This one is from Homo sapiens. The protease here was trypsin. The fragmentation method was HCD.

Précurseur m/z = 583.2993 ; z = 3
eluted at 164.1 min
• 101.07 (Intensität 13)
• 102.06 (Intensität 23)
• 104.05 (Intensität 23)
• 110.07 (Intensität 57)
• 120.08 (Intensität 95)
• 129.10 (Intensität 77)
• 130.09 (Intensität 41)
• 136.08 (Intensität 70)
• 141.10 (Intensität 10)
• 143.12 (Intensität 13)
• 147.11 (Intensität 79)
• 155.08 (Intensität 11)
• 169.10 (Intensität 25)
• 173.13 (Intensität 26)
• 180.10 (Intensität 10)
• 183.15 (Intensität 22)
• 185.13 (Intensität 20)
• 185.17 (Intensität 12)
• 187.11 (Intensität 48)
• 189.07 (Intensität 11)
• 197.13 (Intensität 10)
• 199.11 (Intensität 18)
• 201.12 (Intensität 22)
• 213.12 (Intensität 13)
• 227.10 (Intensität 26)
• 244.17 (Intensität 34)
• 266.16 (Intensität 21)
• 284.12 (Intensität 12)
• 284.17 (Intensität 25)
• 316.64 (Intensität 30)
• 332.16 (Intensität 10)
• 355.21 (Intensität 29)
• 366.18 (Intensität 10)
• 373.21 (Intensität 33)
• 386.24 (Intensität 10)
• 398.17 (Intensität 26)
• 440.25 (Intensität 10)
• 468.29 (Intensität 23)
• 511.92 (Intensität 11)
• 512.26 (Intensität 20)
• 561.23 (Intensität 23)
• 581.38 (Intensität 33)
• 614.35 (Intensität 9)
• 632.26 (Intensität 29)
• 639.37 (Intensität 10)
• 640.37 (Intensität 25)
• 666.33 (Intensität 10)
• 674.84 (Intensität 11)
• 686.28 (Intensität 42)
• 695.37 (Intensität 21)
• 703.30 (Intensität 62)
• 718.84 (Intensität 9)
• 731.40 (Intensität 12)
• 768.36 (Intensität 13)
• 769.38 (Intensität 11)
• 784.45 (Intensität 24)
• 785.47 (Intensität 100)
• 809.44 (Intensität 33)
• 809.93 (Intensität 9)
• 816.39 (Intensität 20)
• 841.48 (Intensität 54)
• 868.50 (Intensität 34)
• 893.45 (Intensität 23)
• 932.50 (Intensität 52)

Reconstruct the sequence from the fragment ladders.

Precursor m/z 583.2993 at 3+ works out to 1746.876 Da neutral mass.

Start at 19.018 (water plus a proton) and follow the y series from the C-terminus:
y1 147.11: +128.09 = K
y2 284.17: +137.06 = H
y3 355.21: +71.04 = A
y4 468.29: +113.08 = L/I
y5 581.38: +113.09 = L/I
y7 785.47: +204.09 = a gap (could be F + G, in either order)
y8 932.50: +147.03 = M(+15.99)
Subtracting the last y ion from MH+: 815.38 = an unread stretch

b ladder, starting at 1.007 for a proton, read from the N-terminus:
b2 227.10: +226.09 = a gap (could be E + P, in either order)
b3 284.12: +57.02 = G
b4 398.17: +114.05 = N
b5 561.23: +163.06 = Y
b6 632.26: +71.03 = A
b7 703.30: +71.04 = A
b8 816.39: +113.09 = L/I

The steps fix [226.09]GNYAALM[Oxidation][204.09]LLAHK, where a mass stands for residues that they leave open. L stands for leucine or isoleucine, which have the same mass.

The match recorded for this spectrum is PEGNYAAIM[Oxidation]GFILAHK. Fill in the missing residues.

226.09 = PE (calculated 226.095)
204.09 = GF (calculated 204.090)
Calculated mass 1746.876 Da; observed 1746.876 Da.

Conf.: 99%
Fragment assignments:
* 147.11 = y1
* 284.17 = y2
* 355.21 = y3
* 468.29 = y4
* 581.38 = y5
* 785.47 = y7
* 932.50 = y8
* 227.10 = b2
* 284.12 = b3
* 398.17 = b4
* 561.23 = b5
* 632.26 = b6
* 703.30 = b7
* 816.39 = b8
* 129.10 = y1-H2O
* 130.09 = y1-NH3
* 266.16 = y2-H2O
* 868.50 = y8-CH4SO
* 686.28 = b7-NH3
* 199.11 = a2
* 185.13 = int AI
* 332.16 = int AIM[Oxidation]
* 102.06 = imm E
* 104.05 = imm M
* 110.07 = imm H
* 120.08 = imm F
* 136.08 = imm Y